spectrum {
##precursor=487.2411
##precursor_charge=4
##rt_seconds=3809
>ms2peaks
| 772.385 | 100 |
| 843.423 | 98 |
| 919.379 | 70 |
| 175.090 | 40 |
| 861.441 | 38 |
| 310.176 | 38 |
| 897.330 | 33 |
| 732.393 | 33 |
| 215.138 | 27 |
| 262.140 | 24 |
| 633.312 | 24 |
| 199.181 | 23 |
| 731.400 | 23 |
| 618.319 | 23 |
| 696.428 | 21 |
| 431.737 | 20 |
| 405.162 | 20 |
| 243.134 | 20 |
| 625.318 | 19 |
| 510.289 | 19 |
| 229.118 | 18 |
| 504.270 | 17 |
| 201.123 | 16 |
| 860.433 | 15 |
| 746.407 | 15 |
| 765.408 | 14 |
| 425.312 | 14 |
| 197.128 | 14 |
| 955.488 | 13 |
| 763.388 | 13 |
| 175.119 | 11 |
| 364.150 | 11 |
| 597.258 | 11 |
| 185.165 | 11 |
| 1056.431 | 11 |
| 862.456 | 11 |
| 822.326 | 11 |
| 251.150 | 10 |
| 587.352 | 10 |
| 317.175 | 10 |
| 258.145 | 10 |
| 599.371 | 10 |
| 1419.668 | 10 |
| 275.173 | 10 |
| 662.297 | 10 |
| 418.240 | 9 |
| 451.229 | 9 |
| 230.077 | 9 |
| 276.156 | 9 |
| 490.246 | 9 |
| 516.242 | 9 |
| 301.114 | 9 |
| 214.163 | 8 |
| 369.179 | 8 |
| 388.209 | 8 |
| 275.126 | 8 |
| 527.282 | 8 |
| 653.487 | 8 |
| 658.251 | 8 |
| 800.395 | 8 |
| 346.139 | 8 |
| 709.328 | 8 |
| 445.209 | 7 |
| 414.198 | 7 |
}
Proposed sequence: LLDNAILHHPC(+57.02)GDIDDK
Estimated probability: 0.99
Mods: carbamidomethylation on C11 | Intensity explained: 16% | Bond coverage: 8 of 16 | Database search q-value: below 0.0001 | Protein: Uncharacterized protein (g.23314, A0A1B6GYN9) | Residues: 83-99 | Measured neutral mass: 1944.935 Da | Order not fixed by the main ion series: L1-A5, G12-D13, I14-D15, D16-K17
Annotated peaks:
m/z 262.140: y2 +DK
m/z 490.246: y4 +ID
m/z 662.297: y6 +GD
m/z 822.326: y7 +C(+57.02)
m/z 919.379: y8 +P
m/z 1056.431: y9 +H
m/z 597.258: y10++ +H
m/z 1419.668: y12 +IL
m/z 527.282: b5
m/z 199.181: a2

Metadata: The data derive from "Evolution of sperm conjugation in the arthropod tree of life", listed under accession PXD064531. Sample details: organism: Cuerna striata; material: spermatostyles (pooled from several males); extract: SDS-PAGE gel slice, in-gel tryptic digest; fraction: gel slice 4. Enzyme: trypsin. MS/MS acquired on Orbitrap Fusion Lumos.